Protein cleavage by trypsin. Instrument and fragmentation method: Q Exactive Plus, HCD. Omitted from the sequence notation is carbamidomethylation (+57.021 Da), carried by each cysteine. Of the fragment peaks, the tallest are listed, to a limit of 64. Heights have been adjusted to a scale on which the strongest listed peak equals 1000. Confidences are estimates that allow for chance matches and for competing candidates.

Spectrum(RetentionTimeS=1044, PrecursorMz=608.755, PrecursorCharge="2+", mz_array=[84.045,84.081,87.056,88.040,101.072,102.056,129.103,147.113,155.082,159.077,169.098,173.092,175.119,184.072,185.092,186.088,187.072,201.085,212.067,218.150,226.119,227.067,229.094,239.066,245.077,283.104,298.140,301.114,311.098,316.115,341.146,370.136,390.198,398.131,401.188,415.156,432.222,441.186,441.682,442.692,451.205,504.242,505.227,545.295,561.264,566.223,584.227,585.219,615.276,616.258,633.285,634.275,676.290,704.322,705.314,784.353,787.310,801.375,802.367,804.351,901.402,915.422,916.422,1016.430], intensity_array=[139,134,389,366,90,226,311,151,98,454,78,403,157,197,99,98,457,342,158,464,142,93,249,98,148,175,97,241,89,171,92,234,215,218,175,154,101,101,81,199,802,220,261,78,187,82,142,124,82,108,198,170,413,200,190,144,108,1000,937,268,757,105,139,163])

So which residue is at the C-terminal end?
It is arginine (R).

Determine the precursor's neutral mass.
Subtract 1.00728 from the m/z and multiply the result by 2: 1215.495 Da.

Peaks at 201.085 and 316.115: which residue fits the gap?
The separation is 115.030, consistent with aspartate (D) at residue mass 115.027.

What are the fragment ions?
175.119 y1 +R
432.222 y3 +QE
561.264 y4 +E
676.290 y5 +D
804.351 y6 +Q
901.402 y7 +P
451.205 y7++
1016.430 y8 +D
201.085 b2 +AE
316.115 b3 +D
442.692 y7-NH3++
173.092 a2
341.146 internal-DPQ
84.045 immonium E-H2O
88.040 immonium D
101.072 immonium Q
102.056 immonium E

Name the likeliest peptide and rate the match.
1. AEDPQDEQER | 99%

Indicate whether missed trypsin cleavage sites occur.
None present.

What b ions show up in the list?
b2 and b3.

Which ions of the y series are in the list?
y1, y3, y4, y5, y6, y7 and y8.

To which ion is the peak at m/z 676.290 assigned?
The signal at m/z 676.290 is annotated y5: the last 5 residues (DEQER), charge 1+.